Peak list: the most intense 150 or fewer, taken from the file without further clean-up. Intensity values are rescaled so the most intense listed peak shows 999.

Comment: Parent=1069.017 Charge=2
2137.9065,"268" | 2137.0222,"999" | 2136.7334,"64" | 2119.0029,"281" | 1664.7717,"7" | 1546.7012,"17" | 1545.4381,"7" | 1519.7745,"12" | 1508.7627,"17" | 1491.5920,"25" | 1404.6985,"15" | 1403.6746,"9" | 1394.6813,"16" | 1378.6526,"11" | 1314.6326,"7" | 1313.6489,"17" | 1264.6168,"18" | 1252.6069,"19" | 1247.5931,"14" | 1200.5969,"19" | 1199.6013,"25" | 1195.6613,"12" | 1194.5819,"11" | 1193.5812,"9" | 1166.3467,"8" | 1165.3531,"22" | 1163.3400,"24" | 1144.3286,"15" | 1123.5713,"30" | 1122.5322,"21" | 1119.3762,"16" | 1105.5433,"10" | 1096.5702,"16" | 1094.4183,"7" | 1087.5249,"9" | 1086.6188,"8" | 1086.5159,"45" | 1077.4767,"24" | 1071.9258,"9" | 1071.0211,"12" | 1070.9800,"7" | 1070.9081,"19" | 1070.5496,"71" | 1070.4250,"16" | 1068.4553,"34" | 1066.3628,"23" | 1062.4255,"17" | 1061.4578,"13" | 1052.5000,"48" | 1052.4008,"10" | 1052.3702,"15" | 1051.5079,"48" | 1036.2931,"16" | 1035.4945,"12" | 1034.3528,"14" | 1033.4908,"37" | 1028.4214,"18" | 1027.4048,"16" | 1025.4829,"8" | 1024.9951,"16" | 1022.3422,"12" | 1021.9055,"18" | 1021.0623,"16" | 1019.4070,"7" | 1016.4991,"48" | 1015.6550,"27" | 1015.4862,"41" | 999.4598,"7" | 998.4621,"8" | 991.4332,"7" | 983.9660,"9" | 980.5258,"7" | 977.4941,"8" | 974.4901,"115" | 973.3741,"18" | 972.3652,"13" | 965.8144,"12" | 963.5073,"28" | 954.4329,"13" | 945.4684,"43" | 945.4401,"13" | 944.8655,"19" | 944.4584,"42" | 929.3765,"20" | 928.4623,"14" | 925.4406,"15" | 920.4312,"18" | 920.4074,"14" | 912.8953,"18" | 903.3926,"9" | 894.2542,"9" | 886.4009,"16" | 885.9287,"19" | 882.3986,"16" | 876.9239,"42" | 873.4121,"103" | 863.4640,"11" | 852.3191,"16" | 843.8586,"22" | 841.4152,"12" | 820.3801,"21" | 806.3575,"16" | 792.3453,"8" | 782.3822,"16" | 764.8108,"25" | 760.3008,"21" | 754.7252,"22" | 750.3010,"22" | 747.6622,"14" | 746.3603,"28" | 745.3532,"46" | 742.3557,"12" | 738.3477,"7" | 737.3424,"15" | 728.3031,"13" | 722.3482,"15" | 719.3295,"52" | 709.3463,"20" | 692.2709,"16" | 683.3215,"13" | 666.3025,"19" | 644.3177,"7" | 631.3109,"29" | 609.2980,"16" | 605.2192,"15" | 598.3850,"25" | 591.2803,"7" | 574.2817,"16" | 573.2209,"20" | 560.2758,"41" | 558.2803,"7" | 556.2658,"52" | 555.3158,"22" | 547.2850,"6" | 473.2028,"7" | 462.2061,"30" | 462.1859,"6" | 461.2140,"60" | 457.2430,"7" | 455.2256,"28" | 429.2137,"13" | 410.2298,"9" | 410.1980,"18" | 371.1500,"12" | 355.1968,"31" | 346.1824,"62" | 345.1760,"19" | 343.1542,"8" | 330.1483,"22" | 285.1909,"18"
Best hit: AVQSSTYSNLAAAQNAVDGNR
Estimated confidence: 99%
Chemical formula: C87H141N29O34; Explained intensity: 45%; Bonds covered: 16 of 20; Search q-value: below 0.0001; Observed mass: 2136.019 Da; Stretches of unproven order: Q3-S5, G19-R21
Fragment annotation: 346.18 = y3, 461.21 = y4, 560.28 = y5, 631.31 = y6, 745.35 = y7, 873.41 = y8, 944.46 = y9, 1015.49 = y10, 1086.52 = y11, 1199.60 = y12, 1313.65 = y13, 782.38 = y15++, 1664.77 = y16, 983.97 = y19++, 1033.49 = y20++, 574.28 = b6, 737.34 = b7, 1051.51 = b10, 1122.53 = b11, 1193.58 = b12, 1264.62 = b13, 998.46 = y10-NH3, 1546.70 = y15-NH3, 1025.00 = y20-NH3++, 455.23 = b5-H2O, 556.27 = b6-H2O, 719.33 = b7-H2O, 806.36 = b8-H2O, 920.41 = b9-H2O, 1247.59 = b13-NH3, 709.35 = a7, 2137.02 = precursor, 738.35 = b7 iso1, 746.36 = y7 iso1, 945.47 = y9 iso1, 999.46 = y10-NH3 iso1, 1087.52 = y11 iso1, 1194.58 = b12 iso1, 1200.60 = y12 iso1

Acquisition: The peptides result from digestion with trypsin. Recorded on timsTOF Pro.